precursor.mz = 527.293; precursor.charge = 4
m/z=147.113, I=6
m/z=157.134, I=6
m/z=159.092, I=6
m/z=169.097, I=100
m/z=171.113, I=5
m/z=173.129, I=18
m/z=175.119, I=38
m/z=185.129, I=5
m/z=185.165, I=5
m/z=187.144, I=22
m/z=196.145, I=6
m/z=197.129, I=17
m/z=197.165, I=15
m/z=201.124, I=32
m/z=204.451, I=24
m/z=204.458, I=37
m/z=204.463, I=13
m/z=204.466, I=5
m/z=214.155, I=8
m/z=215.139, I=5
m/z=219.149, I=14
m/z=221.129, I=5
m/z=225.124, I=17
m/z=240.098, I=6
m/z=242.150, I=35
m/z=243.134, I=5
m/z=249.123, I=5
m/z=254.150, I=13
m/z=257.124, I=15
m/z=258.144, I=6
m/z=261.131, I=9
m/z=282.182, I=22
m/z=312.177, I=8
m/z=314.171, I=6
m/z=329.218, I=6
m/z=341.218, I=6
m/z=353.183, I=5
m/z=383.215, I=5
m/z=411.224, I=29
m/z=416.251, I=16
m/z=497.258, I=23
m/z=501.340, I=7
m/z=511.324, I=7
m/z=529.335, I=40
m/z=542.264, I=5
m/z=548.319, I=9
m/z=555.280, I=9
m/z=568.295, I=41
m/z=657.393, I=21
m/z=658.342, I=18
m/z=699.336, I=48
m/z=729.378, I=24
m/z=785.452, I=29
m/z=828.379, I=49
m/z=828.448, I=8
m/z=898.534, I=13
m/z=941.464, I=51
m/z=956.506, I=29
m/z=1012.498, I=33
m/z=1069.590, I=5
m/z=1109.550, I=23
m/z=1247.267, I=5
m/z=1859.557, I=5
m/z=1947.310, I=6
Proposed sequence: KISSIQQIVPALEMANAHR - firm
Share of listed intensity explained: 72%
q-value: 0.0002
Peak labels: 169.097: internal PA; 941.464: y8; 828.379: y7; 699.336: y6; 568.295: y5; 529.335: b5; 175.119: y1; 242.150: internal IQ; 1012.498: y9; 201.124: internal IS; 411.224: internal PALE; 785.452: b7; 497.258: y4; 1109.550: y10; 282.182: internal PAL; 657.393: b6; 173.129: internal IS-CO; 197.129: internal VP; 225.124: internal LE-H2O; 416.251: b4; 257.124: internal QQ; 898.534: b8; 555.280: y10^2; 214.155: internal IQ-CO; 312.177: y2; 511.324: b5-H2O; 501.340: a5; 157.134: internal AL-CO; 329.218: b3; 314.171: internal ALE; 341.218: internal QIV; 243.134: internal LE; 383.215: y3; 542.264: internal PALEM; 215.139: internal LE-CO; 185.129: internal AL

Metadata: The sample was digested using trypsin. Instrument for these spectra: Q Exactive.